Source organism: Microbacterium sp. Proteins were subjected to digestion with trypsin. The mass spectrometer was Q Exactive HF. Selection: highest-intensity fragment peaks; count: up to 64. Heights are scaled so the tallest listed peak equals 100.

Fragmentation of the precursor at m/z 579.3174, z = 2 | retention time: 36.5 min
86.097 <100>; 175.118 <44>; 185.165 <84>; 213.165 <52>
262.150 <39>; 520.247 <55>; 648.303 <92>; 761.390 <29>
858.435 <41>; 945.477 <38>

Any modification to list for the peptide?
None to report.

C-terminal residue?
It is arginine (R).

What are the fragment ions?
175.118 y1, 520.247 y6, 648.303 y7, 761.390 y8, 858.435 y9, 945.477 y10, 185.165 a2, 86.097 immonium L/I

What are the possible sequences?
- LVSPIQSSGGGR - 0.99

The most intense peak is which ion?
m/z 86.097 represents immonium L/I, namely the immonium ion of leucine or isoleucine.

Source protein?
Transporter (MLI01_20850, A0A4Y4B9V3, Microbacterium maritypicum), residues 260 to 271 (not unique: other genes encoding it, 1).